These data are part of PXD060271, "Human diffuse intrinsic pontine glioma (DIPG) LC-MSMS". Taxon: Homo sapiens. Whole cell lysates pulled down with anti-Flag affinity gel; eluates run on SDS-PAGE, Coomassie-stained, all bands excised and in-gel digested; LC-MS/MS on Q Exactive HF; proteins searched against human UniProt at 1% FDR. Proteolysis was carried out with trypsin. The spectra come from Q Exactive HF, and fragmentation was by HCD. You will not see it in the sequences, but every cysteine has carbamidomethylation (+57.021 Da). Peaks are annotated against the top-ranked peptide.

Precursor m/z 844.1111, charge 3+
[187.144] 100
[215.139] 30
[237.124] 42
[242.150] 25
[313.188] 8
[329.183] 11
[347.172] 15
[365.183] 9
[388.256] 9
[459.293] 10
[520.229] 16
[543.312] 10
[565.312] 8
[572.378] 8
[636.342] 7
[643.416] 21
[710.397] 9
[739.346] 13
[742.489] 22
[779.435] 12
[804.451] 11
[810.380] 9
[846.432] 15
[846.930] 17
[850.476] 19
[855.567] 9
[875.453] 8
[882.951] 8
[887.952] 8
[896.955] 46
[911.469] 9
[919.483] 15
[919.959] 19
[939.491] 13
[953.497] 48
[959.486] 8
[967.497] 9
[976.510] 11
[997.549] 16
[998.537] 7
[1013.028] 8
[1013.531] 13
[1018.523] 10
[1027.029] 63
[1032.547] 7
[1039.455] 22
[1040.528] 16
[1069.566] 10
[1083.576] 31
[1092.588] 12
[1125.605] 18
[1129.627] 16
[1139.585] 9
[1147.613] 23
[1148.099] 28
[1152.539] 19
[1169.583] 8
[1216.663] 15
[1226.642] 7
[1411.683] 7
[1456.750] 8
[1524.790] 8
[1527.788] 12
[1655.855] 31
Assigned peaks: a2 (187.144); b2 (215.139); y2 (237.124); int QL (242.150); int LQA (313.188); int ISQ (329.183); y3-H2O (347.172); y3 (365.183); b5 (543.312); b7 (779.435); b8 (850.476); b16-H2O^2 (887.952); b16^2 (896.955); b17^2 (953.497); b9 (997.549); b18-NH3^2 (1018.523); b18^2 (1027.029); b19^2 (1083.576); b10 (1125.605); b20^2 (1147.613); b11 (1226.642); b13 (1456.750); b14 (1527.788); b15 (1655.855)
Putative peptide: TISQLVHAFQTTEAQHLFLQAF
Match confidence: near certain
Calculated monoisotopic mass: 2529.3016 Da; Bond coverage: 15 of 21; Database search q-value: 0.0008; Source protein: Ribosomal RNA processing protein 1 homolog A (RRP1, P56182); Protein positions: 78-99; Cleavage: one end was not made by the enzyme